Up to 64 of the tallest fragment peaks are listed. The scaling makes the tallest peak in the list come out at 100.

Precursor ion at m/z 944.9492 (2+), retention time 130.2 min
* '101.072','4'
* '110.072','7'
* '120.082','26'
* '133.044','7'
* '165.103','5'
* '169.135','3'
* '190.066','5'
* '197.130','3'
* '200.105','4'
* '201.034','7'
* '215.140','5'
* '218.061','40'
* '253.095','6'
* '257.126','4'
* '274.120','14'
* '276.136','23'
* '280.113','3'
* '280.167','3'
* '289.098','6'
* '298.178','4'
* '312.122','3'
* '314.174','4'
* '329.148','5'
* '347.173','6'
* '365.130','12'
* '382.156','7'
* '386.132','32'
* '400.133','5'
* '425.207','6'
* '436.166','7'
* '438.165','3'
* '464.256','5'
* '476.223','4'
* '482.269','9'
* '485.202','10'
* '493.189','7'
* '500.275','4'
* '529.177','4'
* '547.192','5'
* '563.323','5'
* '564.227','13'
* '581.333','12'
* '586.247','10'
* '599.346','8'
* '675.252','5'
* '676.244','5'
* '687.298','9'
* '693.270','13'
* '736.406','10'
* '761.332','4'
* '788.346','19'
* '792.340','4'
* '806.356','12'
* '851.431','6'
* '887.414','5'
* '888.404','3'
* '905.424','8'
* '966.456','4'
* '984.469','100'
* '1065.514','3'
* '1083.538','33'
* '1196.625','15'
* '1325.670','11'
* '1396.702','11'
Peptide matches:
  GC[+57.0215]FQAEIVPVTTTVHDD (firm, 99%)
Intensity explained: 78%
Backbone bonds with an ion: 13 of 16
From protein: 3-ketoacyl-CoA thiolase, peroxisomal (ACAA1, P09110)
Protein positions: 217-233
Observed mass: 1887.884 Da
Residues whose order the peaks leave open: G1-C2, H15-D17
Identified fragments:
  101.072 Q immonium
  110.072 H immonium
  120.082 F immonium
  133.044 C(cam) immonium
  169.135 int VP-CO
  190.066 a2
  197.130 int VP
  200.105 int QA
  218.061 b2
  253.095 int HD
  276.136 int FQ
  280.167 int PVT-H2O
  298.178 int PVT
  314.174 int AEI
  329.148 int QAE
  347.173 int FQA
  365.130 b3
  386.132 y3
  436.166 int C[+57.0215]FQ
  485.202 y4
  493.189 b4
  500.275 int PVTTT
  564.227 b5
  586.247 y5
  599.346 int PVTTTV
  676.244 b6-NH3
  687.298 y6
  693.270 b6
  788.346 y7
  806.356 b7
  887.414 y8
  888.404 b8-NH3
  905.424 b8
  966.456 y9-H2O
  984.469 y9
  1083.538 y10
  1196.625 y11
  1325.670 y12
  1396.702 y13

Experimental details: Derived from Homo sapiens. Conditions of this sample: method: Q Exactive, LC-MS/MS. The technique used to fragment the peptides was HCD.